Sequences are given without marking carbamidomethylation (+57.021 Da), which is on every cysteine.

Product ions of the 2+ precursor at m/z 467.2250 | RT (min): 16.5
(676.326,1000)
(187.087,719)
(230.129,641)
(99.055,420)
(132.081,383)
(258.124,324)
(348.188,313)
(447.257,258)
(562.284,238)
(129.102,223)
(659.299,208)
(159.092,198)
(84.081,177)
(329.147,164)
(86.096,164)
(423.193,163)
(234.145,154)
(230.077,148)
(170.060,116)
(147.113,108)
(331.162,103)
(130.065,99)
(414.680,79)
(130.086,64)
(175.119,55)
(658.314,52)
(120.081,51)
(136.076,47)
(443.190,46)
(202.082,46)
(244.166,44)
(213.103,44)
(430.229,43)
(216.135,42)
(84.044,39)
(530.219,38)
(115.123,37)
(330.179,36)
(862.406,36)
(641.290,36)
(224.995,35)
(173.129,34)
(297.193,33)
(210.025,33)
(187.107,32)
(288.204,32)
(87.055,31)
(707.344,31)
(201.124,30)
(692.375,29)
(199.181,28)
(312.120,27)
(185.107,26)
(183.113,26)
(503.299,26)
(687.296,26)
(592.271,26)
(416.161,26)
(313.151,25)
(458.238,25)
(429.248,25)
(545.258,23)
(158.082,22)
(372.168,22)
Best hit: AWNDVNSK (firm)
Elemental formula: C40H60N12O14
Calculated monoisotopic mass: 932.4352 Da
Bonds covered: 7 of 7
Protein: K(+) efflux antiporter 2 (KIW84_045189, A0A9D4XHX9)
Position in protein: 168-175
Protein's organism: Pisum sativum
Observed mass: 932.435 Da
Order not shown by the fragments: none
Peak assignments:
(676.326,1000) [y6]
(187.087,719) [?]
(230.129,641) [a2]
(99.055,420) [?]
(132.081,383) [?]
(258.124,324) [b2]
(348.188,313) [y3]
(447.257,258) [y4]
(562.284,238) [y5]
(129.102,223) [y1-H2O]
(659.299,208) [y6-NH3]
(159.092,198) [imm. W]
(84.081,177) [imm. K-NH3]
(329.147,164) [internal-NDV]
(86.096,164) [?]
(423.193,163) [y7-NH3 2+]
(234.145,154) [y2]
(230.077,148) [internal-ND]
(170.060,116) [?]
(147.113,108) [y1]
(331.162,103) [y3-NH3]
(130.065,99) [?]
(414.680,79) [?]
(130.086,64) [y1-NH3]
(175.119,55) [?]
(658.314,52) [y6-H2O]
(120.081,51) [?]
(136.076,47) [?]
(443.190,46) [internal-NDVN]
(202.082,46) [internal-NS]
(244.166,44) [?]
(213.103,44) [?]
(430.229,43) [y4-NH3]
(216.135,42) [y2-H2O]
(84.044,39) [?]
(530.219,38) [?]
(115.123,37) [?]
(330.179,36) [y3-H2O]
(862.406,36) [y7]
(641.290,36) [?]
(224.995,35) [?]
(173.129,34) [?]
(297.193,33) [?]
(210.025,33) [?]
(187.107,32) [?]
(288.204,32) [?]
(87.055,31) [imm. N]
(707.344,31) [?]
(201.124,30) [?]
(692.375,29) [?]
(199.181,28) [?]
(312.120,27) [?]
(185.107,26) [?]
(183.113,26) [?]
(503.299,26) [?]
(687.296,26) [?]
(592.271,26) [?]
(416.161,26) [?]
(313.151,25) [?]
(458.238,25) [?]
(429.248,25) [y4-H2O]
(545.258,23) [y5-NH3]
(158.082,22) [?]
(372.168,22) [b3]

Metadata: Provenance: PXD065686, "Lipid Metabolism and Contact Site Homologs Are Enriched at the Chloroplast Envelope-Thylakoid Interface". In terms of species, the sample is from Lathyrus oleraceus. Sample details: material: chloroplast membrane fraction; extract: sucrose gradient membrane fraction, in-gel tryptic digest. Digestion of the proteins employed trypsin. Analysis was carried out on Orbitrap Eclipse.